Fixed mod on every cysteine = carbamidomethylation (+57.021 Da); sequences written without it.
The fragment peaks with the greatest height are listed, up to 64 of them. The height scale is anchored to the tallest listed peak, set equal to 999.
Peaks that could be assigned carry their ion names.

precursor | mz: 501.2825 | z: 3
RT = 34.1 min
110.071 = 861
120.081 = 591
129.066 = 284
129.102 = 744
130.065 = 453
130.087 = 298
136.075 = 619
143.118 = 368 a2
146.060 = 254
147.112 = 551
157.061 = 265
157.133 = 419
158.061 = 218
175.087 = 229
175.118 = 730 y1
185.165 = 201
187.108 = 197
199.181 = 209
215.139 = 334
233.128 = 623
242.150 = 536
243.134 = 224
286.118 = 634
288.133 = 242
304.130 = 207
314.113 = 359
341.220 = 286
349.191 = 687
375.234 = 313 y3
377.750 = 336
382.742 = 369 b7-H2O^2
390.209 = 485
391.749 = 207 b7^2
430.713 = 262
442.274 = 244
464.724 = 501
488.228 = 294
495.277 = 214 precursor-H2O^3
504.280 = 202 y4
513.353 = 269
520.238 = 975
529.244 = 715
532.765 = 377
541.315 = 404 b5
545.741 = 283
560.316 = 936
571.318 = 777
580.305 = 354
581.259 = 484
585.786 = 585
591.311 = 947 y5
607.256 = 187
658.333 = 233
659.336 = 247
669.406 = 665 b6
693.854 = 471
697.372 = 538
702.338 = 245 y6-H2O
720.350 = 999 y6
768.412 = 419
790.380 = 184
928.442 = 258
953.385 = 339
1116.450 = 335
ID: AVRVDKLESELSR (confidence 99%)
Modifications: none
Molecular formula: C63H112N20O22
Monoisotopic mass: 1500.8260 Da
Error: -0.2 ppm
Intensity explained: 21%
Bonds covered: 7 of 12
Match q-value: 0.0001
Protein: Girdin (Ccdc88a, Q5SNZ0)
Residues: 319-331
Species: Mus musculus
Residues the ladder does not order: A1-D5, L11-S12

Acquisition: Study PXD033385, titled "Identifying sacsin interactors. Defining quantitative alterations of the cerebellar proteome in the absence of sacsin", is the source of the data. Species in the dataset: Homo sapiens and Mus musculus. The sample: strain: C57BL/6; material: cerebellum; genotype: wild type; extract: whole tissue lysate (8 M urea); method: Orbitrap Exploris 480. Proteolysis: trypsin. How were the ions fragmented? By HCD.